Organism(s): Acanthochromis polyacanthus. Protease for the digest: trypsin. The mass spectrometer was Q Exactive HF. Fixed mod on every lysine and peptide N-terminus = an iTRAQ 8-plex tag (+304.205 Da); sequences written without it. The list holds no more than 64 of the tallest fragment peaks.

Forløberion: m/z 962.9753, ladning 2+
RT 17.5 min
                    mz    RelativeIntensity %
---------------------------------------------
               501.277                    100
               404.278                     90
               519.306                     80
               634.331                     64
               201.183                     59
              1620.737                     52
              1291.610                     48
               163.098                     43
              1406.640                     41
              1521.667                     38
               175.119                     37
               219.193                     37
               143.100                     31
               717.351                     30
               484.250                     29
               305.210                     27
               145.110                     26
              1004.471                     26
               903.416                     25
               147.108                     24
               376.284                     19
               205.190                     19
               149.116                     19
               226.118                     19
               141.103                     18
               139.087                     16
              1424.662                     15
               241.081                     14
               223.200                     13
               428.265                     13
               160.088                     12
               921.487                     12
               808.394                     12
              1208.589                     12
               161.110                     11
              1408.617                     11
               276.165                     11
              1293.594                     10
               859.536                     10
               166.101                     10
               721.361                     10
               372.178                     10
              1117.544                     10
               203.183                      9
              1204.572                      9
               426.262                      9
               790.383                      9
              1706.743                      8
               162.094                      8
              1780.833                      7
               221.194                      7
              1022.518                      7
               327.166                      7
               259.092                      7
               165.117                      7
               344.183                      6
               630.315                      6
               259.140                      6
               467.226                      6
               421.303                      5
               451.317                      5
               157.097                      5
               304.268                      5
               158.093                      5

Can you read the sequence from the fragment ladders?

For the precursor at m/z 962.9753 in charge state 2+, the neutral mass is 1923.936 Da.

Starting from water plus a proton (19.018), the y series reads from the C-terminus:
y1 175.119: +156.101 = R
y2 276.165: +101.046 = T
y4 501.277: +225.112 = a gap consistent with P + Q
y5 630.315: +129.038 = E
y6 717.351: +87.036 = S
y? 903.416: +186.065 = a gap consistent with W, or A + D, or E + G
y? 1004.471: +101.055 = T
y? 1117.544: +113.073 = L/I
y? 1204.572: +87.028 = S
y? 1291.610: +87.038 = S
y? 1406.640: +115.030 = possibly D
y? 1521.667: +115.027 = D
Between the last y ion and the whole peptide (MH+): 403.28 = V with the terminal +304.21

b-ion series, N-terminus onward, starting at 1.007 (a proton):
b1 404.278: +403.271 = V with the terminal +304.21
b2 519.306: +115.028 = D
b3 634.331: +115.025 = possibly D
b4 721.361: +87.030 = S
b5 808.394: +87.033 = S
b6 921.487: +113.093 = L/I
b7 1022.518: +101.031 = T
b? 1208.589: +186.071 = a gap consistent with W, or A + D, or E + G
b? 1424.662: +216.073 = a gap consistent with D + T, or E + S

Sequence with mass gaps: VD<115.025>SSLT<186.071>SE<225.112>TR. Read L as L or I.

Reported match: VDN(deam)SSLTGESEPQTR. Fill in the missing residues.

N(deam) accounts for the 115.025 gap (calc. 115.027).
GE accounts for the 186.071 gap (calc. 186.064).
PQ accounts for the 225.112 gap (calc. 225.111).
The peptide's calculated mass is 1923.933 Da.

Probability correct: 99%
What each peak is: 158.093: y1-NH3; 175.119: y1; 226.118: internal-PQ; 259.140: y2-NH3; 276.165: y2; 305.210: cleaved tag; 327.166: internal-PQT; 376.284: a1; 404.278: b1; 484.250: y4-NH3; 501.277: y4; 519.306: b2; 630.315: y5; 634.331: b3; 717.351: y6; 721.361: b4; 790.383: b5-H2O; 808.394: b5; 903.416: y8; 921.487: b6; 1004.471: y9; 1022.518: b7; 1117.544: y10; 1204.572: y11; 1208.589: b9; 1291.610: y12; 1406.640: y13; 1424.662: b11; 1521.667: y14